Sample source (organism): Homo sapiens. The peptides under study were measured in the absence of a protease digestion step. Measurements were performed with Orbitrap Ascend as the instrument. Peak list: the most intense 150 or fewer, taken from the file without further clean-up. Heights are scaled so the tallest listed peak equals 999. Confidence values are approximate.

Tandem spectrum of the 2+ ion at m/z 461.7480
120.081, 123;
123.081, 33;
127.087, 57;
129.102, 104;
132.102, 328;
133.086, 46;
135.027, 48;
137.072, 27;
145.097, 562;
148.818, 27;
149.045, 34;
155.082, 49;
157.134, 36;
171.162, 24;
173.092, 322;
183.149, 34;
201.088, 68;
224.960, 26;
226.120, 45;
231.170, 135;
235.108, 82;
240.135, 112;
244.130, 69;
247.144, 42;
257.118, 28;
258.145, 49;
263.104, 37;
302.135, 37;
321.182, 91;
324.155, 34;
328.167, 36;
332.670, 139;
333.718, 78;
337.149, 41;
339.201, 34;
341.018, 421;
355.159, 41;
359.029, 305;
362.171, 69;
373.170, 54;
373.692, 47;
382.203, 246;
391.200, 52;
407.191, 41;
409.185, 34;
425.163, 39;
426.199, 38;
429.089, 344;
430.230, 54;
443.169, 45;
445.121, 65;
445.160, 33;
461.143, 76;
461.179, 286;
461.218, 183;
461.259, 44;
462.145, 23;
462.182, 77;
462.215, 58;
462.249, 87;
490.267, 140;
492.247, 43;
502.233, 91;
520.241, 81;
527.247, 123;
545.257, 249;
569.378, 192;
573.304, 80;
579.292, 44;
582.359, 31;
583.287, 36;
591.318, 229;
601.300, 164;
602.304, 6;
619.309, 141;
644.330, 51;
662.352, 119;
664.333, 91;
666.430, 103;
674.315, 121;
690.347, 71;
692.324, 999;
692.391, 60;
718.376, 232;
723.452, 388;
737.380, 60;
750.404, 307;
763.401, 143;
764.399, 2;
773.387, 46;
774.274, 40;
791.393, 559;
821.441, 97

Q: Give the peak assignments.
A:
692.324 b6
145.097 a2
791.393 b7
132.102 y1
173.092 b2
750.404 y6
545.257 b5
763.401 a7
490.267 internal-KDFV
231.170 y2
527.247 b5-H2O
120.081 F immonium
674.315 b6-H2O
240.135 internal-EK-H2O
821.441 y7
664.333 a6
235.108 internal-DF-CO
520.241 internal-EKDF
244.130 internal-KD
362.171 internal-DFV
430.230 b4
373.170 internal-EKD
391.200 internal-KDF
155.082 b2-H2O
258.145 internal-EK
773.387 b7-H2O
247.144 internal-FV
263.104 internal-DF
302.135 b3
764.399 a7 isotope

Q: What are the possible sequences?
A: TAEKDFVL
Match confidence: 99%
Likely co-fragmented peptide: AEGPPRLAI (2+), giving b2 201.088, b4 355.159, y5 569.378, y6 666.430, y7 723.452